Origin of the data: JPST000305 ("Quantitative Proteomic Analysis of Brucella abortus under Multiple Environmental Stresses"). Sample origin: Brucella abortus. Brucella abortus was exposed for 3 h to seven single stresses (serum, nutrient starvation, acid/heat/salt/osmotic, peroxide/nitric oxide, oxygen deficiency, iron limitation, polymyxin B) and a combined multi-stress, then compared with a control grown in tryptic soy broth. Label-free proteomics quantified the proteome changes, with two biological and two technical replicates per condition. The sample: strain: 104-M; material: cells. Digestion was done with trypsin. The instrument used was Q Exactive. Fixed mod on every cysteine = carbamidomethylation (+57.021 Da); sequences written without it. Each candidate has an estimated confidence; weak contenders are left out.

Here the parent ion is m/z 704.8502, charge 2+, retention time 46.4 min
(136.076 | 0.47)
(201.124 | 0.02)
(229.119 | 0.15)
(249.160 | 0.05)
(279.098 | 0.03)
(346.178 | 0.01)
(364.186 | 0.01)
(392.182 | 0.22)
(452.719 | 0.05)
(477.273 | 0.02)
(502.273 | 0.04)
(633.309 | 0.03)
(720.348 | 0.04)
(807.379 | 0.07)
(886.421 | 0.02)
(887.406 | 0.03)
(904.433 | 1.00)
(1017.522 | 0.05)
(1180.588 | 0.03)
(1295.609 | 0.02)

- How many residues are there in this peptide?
  Residues: 13.

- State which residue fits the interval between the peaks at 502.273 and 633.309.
  Difference 131.036, in line with methionine (M) (residue mass 131.040).

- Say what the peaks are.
  y(9)+ 904.43
imm Y 136.08
b(3)+ 392.18
b(2)+ 229.12
y(8)+ 807.38
y(9)++ 452.72
y(10)+ 1017.52
y(5)+ 502.27
y(7)+ 720.35
y(9)-NH3+ 887.41
y(11)+ 1180.59
y(6)+ 633.31
int. DY 279.10
y(9)-H2O+ 886.42
a(2)+ 201.12
y(12)+ 1295.61
a(3)+ 364.19

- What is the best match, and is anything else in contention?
  IDYLPSSMGAQAR (99%)

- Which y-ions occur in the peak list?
  y5, y6, y7, y8, y9, y10, y11 and y12.

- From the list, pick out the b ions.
  b2 and b3.